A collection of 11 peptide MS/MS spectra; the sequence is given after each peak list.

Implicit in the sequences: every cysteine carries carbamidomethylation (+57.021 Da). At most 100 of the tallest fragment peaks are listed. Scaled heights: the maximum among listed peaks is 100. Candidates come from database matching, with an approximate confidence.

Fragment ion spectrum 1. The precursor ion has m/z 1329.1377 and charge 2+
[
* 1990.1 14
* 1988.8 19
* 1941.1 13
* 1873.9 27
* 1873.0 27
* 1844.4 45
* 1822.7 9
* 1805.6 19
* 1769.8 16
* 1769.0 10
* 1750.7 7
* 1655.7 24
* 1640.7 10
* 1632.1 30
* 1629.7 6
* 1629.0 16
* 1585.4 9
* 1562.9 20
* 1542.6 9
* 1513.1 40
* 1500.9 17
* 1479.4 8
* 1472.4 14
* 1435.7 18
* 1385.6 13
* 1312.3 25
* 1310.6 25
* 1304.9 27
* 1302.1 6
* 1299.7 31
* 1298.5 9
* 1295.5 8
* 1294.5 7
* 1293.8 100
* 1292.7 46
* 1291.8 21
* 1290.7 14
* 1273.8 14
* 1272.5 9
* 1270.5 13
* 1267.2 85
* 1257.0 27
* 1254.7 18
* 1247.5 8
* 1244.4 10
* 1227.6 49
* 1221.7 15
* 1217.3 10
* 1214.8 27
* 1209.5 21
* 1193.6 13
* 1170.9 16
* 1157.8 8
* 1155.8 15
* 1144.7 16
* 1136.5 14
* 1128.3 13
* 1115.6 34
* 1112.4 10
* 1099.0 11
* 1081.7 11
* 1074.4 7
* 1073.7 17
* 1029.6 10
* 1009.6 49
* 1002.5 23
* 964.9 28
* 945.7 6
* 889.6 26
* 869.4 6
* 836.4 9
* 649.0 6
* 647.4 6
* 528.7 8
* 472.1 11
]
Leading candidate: AVELDQEEDGADIQAALLEWTGQR (secure)
Ions assigned: 647.4 [y5], 889.6 [y7], 1002.5 [y8], 1029.6 [b9], 1073.7 [y9], 1144.7 [y10], 1244.4 [y22++ or a12], 1254.7 [y11-H2O or b12-H2O], 1272.5 [b12 or y11], 1293.8 [y23++], 1385.6 [b13 or y12], 1500.9 [y13], 1629.0 [y15], 1655.7 [b16], 1750.7 [b17-H2O], 1769.0 [b17], 1873.0 [y17], 1873.9 [y17 isotope]

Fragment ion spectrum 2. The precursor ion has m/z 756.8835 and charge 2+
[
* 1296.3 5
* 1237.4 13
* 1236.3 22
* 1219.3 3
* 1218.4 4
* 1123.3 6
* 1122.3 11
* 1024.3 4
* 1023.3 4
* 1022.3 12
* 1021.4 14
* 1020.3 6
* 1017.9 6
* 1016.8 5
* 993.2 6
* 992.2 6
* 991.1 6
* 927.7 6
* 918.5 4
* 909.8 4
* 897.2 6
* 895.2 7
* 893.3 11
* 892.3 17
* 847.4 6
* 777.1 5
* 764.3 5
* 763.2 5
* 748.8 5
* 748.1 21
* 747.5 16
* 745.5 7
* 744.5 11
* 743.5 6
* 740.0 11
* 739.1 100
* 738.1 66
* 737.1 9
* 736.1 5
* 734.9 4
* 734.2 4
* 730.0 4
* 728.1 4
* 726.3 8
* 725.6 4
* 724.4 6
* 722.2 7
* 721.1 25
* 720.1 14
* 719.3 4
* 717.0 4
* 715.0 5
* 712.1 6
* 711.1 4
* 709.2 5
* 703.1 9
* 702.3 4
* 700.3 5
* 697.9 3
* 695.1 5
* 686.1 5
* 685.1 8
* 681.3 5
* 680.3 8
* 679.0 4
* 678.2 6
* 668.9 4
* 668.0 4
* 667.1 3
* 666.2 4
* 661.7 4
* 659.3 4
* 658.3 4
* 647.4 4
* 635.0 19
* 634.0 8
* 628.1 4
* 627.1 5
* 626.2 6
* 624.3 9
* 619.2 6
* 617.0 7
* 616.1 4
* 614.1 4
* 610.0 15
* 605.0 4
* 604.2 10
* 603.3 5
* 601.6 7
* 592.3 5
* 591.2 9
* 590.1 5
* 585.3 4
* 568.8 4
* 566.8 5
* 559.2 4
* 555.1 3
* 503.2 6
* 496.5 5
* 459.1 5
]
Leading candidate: YLNTEEFIDAVAK (secure)
Ions assigned: 503.2 [y5], 604.2 [b5-NH3], 605.0 [b5-NH3 isotope], 747.5 [p-H2O++], 763.2 [y7], 892.3 [y8], 893.3 [y8 isotope], 897.2 [b7], 1021.4 [y9], 1022.3 [y9 isotope], 1122.3 [y10], 1123.3 [y10 isotope], 1218.4 [y11-H2O], 1236.3 [y11], 1237.4 [y11 isotope]

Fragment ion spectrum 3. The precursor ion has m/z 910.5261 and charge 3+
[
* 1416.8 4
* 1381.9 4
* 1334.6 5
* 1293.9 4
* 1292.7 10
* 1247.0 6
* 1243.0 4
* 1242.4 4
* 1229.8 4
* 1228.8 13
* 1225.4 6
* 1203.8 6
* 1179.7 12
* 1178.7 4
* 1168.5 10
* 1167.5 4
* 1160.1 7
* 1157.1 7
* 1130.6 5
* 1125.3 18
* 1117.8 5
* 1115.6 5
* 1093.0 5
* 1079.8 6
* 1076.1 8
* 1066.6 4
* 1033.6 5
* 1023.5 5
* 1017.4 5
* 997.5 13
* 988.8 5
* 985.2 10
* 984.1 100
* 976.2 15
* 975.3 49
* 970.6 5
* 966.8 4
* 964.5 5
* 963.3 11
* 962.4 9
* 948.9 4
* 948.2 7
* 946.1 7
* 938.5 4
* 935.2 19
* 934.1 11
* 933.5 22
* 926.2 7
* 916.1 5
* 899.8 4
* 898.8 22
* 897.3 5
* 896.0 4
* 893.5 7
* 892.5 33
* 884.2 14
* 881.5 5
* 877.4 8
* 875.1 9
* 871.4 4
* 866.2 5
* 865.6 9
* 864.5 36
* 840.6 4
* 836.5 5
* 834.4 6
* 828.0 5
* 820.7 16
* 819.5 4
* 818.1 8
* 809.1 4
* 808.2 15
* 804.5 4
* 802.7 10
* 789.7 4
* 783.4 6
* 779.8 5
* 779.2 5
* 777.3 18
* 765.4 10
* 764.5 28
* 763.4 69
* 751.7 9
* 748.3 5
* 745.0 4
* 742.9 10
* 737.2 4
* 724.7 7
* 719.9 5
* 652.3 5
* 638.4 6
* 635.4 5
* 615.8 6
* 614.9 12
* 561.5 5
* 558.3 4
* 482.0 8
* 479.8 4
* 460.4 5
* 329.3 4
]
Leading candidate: VPVIGGHAGITILPILSQVTPPSSFTK (probable)
Ions assigned: 614.9 [b13++], 742.9 [y14-NH3++ or y14-H2O++], 751.7 [y14++], 763.4 [y7], 764.5 [y7 isotope], 808.2 [y15++], 864.5 [y8], 865.6 [y8 isotope], 875.1 [b18-H2O++], 884.2 [b18++], 933.5 [b19++], 963.3 [y9 or y18-NH3++], 975.3 [b20-H2O++], 984.1 [b20++], 1115.6 [b12], 1168.5 [b24++], 1178.7 [y11], 1228.8 [b13], 1229.8 [b13 isotope], 1292.7 [b26++]

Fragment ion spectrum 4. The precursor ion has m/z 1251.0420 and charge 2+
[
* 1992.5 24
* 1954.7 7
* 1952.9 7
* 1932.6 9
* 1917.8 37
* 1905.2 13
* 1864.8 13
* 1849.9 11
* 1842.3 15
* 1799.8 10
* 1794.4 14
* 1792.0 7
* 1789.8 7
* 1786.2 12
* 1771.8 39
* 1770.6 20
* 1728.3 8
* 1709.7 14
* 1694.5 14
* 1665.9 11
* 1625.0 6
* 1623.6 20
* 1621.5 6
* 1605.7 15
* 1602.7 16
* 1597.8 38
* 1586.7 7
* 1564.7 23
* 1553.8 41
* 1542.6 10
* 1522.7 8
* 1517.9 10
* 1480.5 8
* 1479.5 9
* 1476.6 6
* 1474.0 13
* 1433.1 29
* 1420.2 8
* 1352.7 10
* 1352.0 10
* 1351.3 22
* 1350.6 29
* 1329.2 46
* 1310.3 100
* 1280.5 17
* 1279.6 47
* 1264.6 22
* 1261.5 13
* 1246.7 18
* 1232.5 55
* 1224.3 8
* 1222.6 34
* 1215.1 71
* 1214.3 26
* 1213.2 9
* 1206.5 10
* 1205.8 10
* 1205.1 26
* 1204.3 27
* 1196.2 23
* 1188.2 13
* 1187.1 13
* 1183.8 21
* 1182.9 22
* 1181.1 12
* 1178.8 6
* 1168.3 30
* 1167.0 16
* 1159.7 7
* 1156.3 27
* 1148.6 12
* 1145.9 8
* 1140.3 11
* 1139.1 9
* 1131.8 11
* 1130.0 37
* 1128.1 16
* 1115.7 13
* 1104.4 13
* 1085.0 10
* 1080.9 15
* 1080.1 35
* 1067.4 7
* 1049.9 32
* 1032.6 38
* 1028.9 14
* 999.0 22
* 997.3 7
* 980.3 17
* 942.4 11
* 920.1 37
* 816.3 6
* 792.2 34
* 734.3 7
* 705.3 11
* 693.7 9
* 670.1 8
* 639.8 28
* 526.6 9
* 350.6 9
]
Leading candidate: ELVEIM(+15.99)FGSEAPDFGAASDGDGDR (secure)
Ions assigned: 792.2 [y8], 920.1 [y10], 1067.4 [y11], 1130.0 [y22++], 1222.6 [b11], 1261.5 [y13-H2O], 1279.6 [y13], 1280.5 [y13 isotope], 1350.6 [y14], 1479.5 [y15], 1480.5 [y15 isotope], 1605.7 [y17-H2O], 1623.6 [y17], 1709.7 [b16], 1770.6 [y18], 1849.9 [b18-H2O], 1917.8 [y19]

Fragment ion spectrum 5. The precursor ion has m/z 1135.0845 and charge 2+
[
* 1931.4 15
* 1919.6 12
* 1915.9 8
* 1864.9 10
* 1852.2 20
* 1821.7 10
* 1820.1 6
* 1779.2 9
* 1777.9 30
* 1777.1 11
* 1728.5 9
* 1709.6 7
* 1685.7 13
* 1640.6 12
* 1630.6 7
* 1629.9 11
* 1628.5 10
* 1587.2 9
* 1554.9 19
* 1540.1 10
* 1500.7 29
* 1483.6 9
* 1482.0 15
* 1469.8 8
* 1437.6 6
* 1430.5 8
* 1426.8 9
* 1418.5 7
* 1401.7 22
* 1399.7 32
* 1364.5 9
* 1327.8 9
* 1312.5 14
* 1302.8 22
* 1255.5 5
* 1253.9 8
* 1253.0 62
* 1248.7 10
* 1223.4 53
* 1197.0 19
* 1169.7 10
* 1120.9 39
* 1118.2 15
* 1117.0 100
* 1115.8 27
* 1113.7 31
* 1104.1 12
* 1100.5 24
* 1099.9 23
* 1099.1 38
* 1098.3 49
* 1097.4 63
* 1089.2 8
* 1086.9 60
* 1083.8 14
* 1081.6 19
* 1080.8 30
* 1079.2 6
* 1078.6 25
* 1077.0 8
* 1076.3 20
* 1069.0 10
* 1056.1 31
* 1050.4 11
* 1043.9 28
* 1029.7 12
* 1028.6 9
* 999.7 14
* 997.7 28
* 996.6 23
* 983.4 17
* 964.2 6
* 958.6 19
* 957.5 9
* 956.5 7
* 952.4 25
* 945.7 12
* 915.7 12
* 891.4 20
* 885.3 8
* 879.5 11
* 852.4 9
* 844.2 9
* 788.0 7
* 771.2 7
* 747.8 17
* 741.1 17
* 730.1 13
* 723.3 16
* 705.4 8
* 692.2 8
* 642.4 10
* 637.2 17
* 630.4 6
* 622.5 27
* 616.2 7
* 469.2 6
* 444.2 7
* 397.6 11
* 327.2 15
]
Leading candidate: M(+15.99)PTFFETFPVVLVDGEGIVR (probable)
Ions assigned: 444.2 [y4], 630.4 [y6], 741.1 [a6], 844.2 [y8], 852.4 [b7-H2O], 957.5 [y9], 1056.1 [y10], 1253.0 [y12], 1253.9 [y12 isotope], 1312.5 [b11], 1399.7 [y13], 1500.7 [y14], 1629.9 [y15], 1864.9 [b17-H2O]

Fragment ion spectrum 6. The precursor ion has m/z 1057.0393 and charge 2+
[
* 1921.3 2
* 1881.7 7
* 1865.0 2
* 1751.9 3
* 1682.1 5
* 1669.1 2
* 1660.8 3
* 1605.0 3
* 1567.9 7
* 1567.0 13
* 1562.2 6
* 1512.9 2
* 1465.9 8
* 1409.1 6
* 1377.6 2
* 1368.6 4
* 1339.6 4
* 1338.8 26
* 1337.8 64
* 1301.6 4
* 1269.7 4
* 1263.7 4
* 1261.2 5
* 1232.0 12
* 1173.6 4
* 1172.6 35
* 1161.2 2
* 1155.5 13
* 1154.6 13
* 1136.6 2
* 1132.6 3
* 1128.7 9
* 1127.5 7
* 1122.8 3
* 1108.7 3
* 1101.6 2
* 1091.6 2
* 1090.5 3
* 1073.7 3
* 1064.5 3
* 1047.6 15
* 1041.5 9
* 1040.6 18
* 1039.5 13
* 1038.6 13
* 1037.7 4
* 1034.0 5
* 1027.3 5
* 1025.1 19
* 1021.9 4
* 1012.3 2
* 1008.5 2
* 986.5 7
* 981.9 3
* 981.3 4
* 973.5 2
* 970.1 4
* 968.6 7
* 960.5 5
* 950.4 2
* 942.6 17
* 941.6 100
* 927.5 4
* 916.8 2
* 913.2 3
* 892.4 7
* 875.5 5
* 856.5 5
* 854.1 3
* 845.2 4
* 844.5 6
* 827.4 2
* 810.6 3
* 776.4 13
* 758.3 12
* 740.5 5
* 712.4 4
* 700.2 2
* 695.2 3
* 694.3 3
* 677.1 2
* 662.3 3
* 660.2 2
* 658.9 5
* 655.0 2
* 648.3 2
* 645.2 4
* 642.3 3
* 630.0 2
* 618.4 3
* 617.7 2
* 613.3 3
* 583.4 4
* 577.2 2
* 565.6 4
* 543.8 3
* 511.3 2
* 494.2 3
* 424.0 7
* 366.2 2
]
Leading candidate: GM(+15.99)GAVDTGAPLSVPVGQNTLGR (secure)
Ions assigned: 648.3 [b7], 758.3 [b9-H2O], 776.4 [b9], 827.4 [y8-NH3], 844.5 [y8], 941.6 [y9], 942.6 [y9 isotope], 968.6 [b11-H2O], 986.5 [b11], 1040.6 [y10], 1041.5 [y10 isotope], 1073.7 [b12], 1154.6 [b13-H2O], 1155.5 [b13-NH3], 1172.6 [b13], 1173.6 [b13 isotope], 1269.7 [b14], 1337.8 [y13], 1338.8 [y13 isotope], 1368.6 [b15], 1465.9 [y15], 1567.0 [y16], 1567.9 [y16 isotope], 1751.9 [b19-NH3]

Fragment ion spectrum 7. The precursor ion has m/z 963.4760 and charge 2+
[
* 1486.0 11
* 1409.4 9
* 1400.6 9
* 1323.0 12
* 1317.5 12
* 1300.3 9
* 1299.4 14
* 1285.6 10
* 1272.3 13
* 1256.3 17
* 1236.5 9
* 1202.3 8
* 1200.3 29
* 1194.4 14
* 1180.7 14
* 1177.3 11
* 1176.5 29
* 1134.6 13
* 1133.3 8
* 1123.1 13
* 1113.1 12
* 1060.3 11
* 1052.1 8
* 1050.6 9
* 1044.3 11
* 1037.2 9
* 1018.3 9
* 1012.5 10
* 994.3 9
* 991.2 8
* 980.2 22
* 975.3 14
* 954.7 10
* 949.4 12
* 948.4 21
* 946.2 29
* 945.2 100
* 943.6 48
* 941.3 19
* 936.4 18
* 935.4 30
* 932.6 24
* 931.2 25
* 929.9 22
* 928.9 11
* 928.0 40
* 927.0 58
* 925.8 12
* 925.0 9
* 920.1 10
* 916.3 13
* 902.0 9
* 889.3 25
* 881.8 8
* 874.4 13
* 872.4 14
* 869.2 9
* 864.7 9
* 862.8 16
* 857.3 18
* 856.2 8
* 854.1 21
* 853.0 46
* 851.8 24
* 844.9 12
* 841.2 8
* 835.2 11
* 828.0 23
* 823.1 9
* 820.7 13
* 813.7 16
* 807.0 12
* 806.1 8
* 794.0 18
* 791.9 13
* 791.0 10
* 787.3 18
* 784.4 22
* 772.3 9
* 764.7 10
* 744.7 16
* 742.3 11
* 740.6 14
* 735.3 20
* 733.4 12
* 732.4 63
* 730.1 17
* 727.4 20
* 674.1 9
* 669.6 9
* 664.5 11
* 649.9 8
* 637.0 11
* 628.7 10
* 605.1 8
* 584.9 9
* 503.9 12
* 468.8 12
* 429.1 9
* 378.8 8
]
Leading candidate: AGVNVSVVYGTM(+15.99)PPEAYR (probable)
Ions assigned: 732.4 [y6], 733.4 [y6 isotope], 889.3 [b9], 980.2 [y8], 1194.4 [b12], 1200.3 [y10], 1299.4 [y11], 1300.3 [y11 isotope]

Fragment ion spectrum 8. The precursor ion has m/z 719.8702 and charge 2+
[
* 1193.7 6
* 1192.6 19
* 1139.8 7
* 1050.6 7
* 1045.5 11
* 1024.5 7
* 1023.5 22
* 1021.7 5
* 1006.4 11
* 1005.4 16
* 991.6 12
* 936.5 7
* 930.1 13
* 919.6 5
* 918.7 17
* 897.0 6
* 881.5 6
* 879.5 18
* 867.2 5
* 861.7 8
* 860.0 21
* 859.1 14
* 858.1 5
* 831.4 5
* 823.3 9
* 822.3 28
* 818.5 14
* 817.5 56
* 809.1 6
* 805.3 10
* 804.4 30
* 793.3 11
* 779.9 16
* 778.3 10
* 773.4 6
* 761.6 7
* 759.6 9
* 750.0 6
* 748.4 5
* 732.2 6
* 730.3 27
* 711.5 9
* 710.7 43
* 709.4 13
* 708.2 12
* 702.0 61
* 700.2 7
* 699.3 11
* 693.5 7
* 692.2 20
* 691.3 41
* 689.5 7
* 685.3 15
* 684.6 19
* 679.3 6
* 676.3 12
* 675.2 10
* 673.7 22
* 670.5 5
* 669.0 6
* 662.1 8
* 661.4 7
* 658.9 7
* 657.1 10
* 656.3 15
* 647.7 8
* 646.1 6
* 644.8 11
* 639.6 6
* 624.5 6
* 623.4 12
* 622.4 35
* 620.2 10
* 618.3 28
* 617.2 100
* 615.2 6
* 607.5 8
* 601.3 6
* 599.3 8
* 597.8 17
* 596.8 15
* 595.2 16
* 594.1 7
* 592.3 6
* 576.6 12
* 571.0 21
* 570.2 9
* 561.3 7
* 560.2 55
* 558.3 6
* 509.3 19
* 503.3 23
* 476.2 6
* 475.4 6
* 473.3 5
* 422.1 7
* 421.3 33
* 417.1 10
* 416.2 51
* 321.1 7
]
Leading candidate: VFFDISIGGSPSGR (secure)
Ions assigned: 416.2 [y4], 417.1 [y4 isotope], 503.3 [y5], 509.3 [b4], 560.2 [y6], 561.3 [y6 isotope], 596.8 [y12++], 599.3 [y7-H2O], 617.2 [y7], 618.3 [y7 isotope], 622.4 [b5], 623.4 [b5 isotope], 670.5 [y13++], 691.3 [b6-H2O], 692.2 [b6-H2O isotope], 709.4 [b6], 710.7 [p-H2O++], 730.3 [y8], 804.4 [b7-H2O], 805.3 [b7-H2O isotope], 817.5 [y9], 818.5 [y9 isotope], 822.3 [b7], 823.3 [b7 isotope], 879.5 [b8], 936.5 [b9], 1005.4 [b10-H2O], 1006.4 [b10-H2O isotope], 1023.5 [b10], 1024.5 [b10 isotope], 1045.5 [y11], 1192.6 [y12], 1193.7 [y12 isotope]

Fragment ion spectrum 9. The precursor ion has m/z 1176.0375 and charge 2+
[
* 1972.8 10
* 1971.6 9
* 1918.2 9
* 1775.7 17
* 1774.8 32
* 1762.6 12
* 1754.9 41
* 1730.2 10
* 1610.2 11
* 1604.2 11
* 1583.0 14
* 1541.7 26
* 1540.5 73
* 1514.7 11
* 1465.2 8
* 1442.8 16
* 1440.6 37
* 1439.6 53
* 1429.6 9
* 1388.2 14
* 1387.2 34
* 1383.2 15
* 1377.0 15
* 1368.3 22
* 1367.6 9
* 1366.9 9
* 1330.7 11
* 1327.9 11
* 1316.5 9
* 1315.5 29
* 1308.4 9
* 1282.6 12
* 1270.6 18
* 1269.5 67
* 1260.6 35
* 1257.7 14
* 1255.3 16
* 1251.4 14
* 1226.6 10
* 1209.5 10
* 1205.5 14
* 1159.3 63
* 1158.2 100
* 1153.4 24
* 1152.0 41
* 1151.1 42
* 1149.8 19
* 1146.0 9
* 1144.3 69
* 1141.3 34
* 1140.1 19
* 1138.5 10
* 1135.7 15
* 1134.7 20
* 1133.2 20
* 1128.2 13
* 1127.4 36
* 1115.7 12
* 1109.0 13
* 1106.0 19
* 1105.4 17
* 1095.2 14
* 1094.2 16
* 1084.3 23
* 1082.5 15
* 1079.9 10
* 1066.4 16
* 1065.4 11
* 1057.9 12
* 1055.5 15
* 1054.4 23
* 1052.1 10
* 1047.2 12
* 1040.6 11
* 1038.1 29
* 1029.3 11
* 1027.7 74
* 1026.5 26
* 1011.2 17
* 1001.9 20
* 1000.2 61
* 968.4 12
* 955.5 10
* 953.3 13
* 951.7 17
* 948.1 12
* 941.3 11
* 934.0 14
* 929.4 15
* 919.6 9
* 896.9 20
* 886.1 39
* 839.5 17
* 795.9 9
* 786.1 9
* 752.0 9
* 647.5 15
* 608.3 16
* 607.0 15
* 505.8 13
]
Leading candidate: QIGMFSFTGLSQSQSENM(+15.99)TNK (probable)
Ions assigned: 839.5 [y7], 1054.4 [y9], 1055.5 [y9 isotope], 1065.4 [b10-NH3], 1082.5 [b10], 1269.5 [y11], 1270.6 [y11 isotope], 1367.6 [b13-NH3], 1439.6 [y13], 1440.6 [y13 isotope], 1540.5 [y14], 1541.7 [y14 isotope], 1774.8 [y16], 1775.7 [y16 isotope]

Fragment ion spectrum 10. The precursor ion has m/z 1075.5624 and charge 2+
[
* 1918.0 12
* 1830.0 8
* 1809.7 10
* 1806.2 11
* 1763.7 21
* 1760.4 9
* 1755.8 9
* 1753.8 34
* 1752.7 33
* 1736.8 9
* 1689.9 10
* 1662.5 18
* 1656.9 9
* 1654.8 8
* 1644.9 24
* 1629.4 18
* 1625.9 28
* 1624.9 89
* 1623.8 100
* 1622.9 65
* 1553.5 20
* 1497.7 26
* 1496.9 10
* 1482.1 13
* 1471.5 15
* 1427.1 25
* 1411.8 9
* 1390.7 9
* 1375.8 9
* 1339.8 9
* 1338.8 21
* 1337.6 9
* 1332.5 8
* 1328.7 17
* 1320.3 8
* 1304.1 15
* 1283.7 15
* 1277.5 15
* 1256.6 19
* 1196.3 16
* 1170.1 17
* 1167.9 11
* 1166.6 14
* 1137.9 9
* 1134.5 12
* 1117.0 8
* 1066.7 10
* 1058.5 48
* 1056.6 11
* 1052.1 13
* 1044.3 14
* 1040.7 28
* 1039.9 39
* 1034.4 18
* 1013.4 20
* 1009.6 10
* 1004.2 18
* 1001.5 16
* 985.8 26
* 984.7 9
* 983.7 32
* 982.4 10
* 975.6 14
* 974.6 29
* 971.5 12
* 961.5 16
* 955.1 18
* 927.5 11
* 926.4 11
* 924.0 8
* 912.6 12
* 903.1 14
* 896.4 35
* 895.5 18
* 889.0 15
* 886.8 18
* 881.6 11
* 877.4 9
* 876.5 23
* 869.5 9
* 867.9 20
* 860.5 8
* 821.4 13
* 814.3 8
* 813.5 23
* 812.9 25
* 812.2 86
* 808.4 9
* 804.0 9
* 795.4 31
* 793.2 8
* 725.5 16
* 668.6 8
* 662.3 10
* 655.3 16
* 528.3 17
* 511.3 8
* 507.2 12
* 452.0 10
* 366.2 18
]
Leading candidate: SVLVEPTSGNTGIGLAFMAASK (probable)
Ions assigned: 507.2 [y5], 511.3 [b5-NH3], 528.3 [b5], 725.5 [y7], 795.4 [b8-H2O], 812.2 [y17++], 813.5 [b8], 814.3 [b8 isotope], 821.4 [y8-NH3], 876.5 [y18++], 895.5 [y9], 1066.7 [p-H2O++], 1166.6 [y12], 1337.6 [y14], 1496.9 [b16], 1622.9 [y17]

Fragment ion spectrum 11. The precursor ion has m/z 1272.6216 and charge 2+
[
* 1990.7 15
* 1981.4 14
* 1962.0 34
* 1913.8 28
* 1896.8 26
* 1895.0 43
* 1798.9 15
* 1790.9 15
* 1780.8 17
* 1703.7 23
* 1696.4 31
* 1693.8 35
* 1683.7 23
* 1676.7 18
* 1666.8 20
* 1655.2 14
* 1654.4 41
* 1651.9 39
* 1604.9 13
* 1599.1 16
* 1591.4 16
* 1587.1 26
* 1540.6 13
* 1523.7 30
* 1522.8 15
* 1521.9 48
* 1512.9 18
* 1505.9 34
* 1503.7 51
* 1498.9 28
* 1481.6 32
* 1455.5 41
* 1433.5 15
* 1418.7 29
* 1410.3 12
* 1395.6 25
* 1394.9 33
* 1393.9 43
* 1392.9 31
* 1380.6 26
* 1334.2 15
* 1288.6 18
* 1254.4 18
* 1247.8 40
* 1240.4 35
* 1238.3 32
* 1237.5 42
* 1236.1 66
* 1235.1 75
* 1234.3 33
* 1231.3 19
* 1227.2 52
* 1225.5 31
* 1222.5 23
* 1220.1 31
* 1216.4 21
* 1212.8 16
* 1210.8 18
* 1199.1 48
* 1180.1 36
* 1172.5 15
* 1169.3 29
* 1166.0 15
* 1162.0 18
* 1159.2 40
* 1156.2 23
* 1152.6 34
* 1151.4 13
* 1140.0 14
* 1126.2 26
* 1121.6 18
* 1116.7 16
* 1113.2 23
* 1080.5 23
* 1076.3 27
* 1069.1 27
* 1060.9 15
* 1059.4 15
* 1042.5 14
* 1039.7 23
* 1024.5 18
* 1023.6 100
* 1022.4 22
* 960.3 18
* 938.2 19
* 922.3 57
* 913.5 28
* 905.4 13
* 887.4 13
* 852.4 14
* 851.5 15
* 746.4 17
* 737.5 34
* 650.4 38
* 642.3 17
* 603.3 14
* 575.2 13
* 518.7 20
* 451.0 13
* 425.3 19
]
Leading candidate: LAYVALDFEQELETANSSSSLEK (secure)
Ions assigned: 603.3 [a6], 650.4 [y6], 737.5 [y7], 746.4 [b7], 851.5 [y8], 905.4 [y9-NH3], 922.3 [y9], 1022.4 [b9], 1023.6 [y10], 1024.5 [y10 isotope], 1152.6 [y11], 1216.4 [y22++], 1392.9 [b12], 1503.7 [b13-H2O], 1521.9 [b13], 1604.9 [b14-H2O], 1651.9 [y15], 1693.8 [b15], 1780.8 [y16-H2O], 1790.9 [b16-NH3], 1798.9 [y16], 1895.0 [b17], 1896.8 [y17-NH3], 1913.8 [y17]

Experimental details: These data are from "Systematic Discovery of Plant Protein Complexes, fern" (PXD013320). The sample comes from Ceratopteris richardii. The enzyme used for digestion was trypsin. Acquired on Orbitrap Fusion. MS2 resolution: low (0.5 m/z tolerance).